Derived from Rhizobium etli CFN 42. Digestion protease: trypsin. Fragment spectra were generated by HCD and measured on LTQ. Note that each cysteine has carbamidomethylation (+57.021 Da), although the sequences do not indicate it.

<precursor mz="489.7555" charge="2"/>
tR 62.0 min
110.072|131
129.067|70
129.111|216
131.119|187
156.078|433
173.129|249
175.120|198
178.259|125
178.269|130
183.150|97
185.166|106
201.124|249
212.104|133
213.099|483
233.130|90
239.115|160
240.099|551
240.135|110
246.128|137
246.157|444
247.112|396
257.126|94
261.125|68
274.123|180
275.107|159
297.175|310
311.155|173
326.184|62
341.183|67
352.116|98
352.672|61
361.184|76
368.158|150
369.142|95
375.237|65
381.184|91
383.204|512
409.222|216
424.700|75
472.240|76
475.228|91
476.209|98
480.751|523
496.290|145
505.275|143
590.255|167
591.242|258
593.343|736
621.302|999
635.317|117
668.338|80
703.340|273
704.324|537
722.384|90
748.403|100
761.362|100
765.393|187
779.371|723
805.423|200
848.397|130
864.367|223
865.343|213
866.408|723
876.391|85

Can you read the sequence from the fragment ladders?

The precursor is at m/z 489.7555, its charge is 2+, and its neutral mass is 977.496 Da.

The y-ion series, read from the C-terminus, with a start of 19.018 (water plus a proton):
y1 156.078: +137.060 = H
y2 213.099: +57.021 = G
y3 326.184: +113.085 = L/I
y4 383.204: +57.020 = G
y5 496.290: +113.086 = L/I
y6 593.343: +97.053 = P
y7 722.384: +129.041 = E
What is left from the last y ion to MH+: 256.12 = tentatively Q + Q

These singly charged ions give only part of the sequence: [256.12]EPLGLGH. Mass does not tell L from I, so L stands for either.

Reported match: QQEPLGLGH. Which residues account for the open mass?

256.12: QQ, 256.117 by calculation
Calculated mass 977.493 Da; observed 977.496 Da.

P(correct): 99%
Marked peaks: 593.343 -> y6 | 240.099 -> b2-NH3 | 480.751 -> p-H2O++ | 383.204 -> y4 | 213.099 -> y2 | 156.078 -> y1 | 297.175 -> y6++ | 805.423 -> b8-H2O | 239.115 -> b2-H2O | 368.158 -> b3-H2O | 496.290 -> y5 | 110.072 -> imm H | 635.317 -> b6-H2O | 748.403 -> b7-H2O | 369.142 -> b3-NH3 | 257.126 -> b2 | 722.384 -> y7 | 326.184 -> y3